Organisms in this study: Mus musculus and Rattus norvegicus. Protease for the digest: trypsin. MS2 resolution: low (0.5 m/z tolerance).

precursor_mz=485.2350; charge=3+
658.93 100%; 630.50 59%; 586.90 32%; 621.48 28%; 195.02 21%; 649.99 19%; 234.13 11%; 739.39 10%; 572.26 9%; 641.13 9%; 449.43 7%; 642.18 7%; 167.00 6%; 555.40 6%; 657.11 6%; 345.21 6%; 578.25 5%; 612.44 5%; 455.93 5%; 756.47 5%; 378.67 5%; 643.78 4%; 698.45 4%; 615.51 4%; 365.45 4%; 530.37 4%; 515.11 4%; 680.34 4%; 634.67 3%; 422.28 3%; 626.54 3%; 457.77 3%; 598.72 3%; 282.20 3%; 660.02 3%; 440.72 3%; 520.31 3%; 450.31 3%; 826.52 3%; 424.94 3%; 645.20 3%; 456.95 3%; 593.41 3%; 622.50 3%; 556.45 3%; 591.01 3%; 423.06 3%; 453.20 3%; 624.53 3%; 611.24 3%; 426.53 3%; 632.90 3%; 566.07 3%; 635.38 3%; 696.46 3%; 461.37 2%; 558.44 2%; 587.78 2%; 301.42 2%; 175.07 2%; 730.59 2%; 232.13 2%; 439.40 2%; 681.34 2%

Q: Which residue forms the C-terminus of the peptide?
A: Arginine (R).

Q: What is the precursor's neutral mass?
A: Using (m/z − 1.00728) × 3, the mass is 1452.683 Da.

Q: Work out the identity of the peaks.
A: y1 +R at 175.07, y2 +G at 232.13, y5 +PSR at 572.26, y7 +PS at 756.47, y12^2+ at 586.90, y13^2+ +S at 630.50, y14^2+ +G at 658.93, b2 +HG at 195.02, b7 at 611.24, y6-H2O at 641.13, y7-NH3 at 739.39, y13-H2O^2+ at 621.48, y14-H2O^2+ at 649.99, a2 at 167.00

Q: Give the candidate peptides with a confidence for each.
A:
1. HGSGSGQSPSPSRGR [99%]

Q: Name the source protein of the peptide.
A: Hornerin (HRNR, Q86YZ3, Homo sapiens), residues 533 to 547.